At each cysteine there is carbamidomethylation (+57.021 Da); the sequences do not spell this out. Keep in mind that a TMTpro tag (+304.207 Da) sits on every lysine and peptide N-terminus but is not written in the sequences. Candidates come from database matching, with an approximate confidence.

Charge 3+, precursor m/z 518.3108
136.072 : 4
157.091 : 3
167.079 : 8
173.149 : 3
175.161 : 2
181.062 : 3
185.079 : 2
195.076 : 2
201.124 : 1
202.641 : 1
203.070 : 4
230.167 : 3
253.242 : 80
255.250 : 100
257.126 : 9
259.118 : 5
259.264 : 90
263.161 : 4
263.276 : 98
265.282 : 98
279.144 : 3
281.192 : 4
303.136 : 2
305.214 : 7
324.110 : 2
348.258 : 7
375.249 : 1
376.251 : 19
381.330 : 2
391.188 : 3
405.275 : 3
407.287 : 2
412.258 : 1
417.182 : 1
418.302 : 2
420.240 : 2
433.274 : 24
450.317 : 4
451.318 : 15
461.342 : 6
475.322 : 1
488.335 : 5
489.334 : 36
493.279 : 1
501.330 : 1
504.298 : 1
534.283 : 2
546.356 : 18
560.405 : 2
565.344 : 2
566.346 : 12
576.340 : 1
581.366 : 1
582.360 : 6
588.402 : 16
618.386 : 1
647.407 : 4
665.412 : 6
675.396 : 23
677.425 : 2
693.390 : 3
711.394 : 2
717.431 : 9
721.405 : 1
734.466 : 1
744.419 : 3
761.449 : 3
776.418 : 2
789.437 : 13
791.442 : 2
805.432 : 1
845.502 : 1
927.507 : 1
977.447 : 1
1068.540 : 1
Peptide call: QIENVVDK [90%]
Modified residues: only the fixed ones
Chemical formula: C56[13C]14H119N13[15N]4O21
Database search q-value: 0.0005
Measured neutral mass: 1551.911 Da
Order not fixed by the main ion series: none
Peak labels:
305.21 → tag ion
405.28 → a1
433.27 → b1
451.32 → y1
546.36 → b2
566.35 → y2
647.41 → a3
665.41 → y3
675.40 → b3
761.45 → a4
789.44 → b4

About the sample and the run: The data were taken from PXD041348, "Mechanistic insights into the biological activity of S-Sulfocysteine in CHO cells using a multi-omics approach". Material from Cricetulus griseus was analysed. Digestion was done with trypsin. Note that the instrument was timsTOF Pro.